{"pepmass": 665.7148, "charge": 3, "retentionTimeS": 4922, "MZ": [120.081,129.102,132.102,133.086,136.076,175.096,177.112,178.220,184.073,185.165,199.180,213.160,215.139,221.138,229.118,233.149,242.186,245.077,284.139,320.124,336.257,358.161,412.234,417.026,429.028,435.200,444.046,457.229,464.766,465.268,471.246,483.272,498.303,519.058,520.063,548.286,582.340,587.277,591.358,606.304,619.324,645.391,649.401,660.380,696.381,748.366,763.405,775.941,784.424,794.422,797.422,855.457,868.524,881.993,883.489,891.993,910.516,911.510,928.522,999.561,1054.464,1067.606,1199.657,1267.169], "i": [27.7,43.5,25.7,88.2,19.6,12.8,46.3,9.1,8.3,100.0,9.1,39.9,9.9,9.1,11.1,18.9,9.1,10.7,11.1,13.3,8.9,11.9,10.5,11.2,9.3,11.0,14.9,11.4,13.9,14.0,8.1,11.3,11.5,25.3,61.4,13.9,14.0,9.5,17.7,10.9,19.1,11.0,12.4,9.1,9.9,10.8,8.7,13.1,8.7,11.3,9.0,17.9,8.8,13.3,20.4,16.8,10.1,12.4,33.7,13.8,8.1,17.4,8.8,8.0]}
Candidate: VLDELKVAQAPWKAVNTL
Match probability: 90%
Modified residues: none
Elemental formula: C92H151N23O26
Precursor error: +1.3 ppm
Explained intensity: 39%
Source protein: Carbamoyl-phosphate synthase [ammonia], mitochondrial (CPS1, P31327)
Location: 1095-1112
Species: Homo sapiens
Measured neutral mass: 1994.123 Da
Residues whose order the peaks leave open: V1-L2, D3-E4, L5-A8, P11-W12, K13-N16
Interpreted peaks: 132.102 y1 | 185.165 a2 | 213.160 b2 | 215.139 y2-H2O | 233.149 y2 | 358.161 internal-LDE | 412.234 internal-PWK | 457.229 b4 | 464.766 y8++ | 465.268 y8++ iso1 | 471.246 internal-LDEL | 483.272 internal-APWK | 582.340 internal-PWKAV | 645.391 y6 | 696.381 internal-PWKAVN | 868.524 b8 | 881.993 b16++ | 883.489 y16-NH3++ | 891.993 y16++ | 910.516 y8-H2O | 928.522 y8 | 999.561 y9 | 1067.606 b10

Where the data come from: organism=Homo sapiens. Experimental condition: extract: HLA-I bound peptides (immunoprecipitation). Peptides analyzed as is, no protease digest. MS2 spectra: HCD, acquired on Orbitrap Fusion Lumos.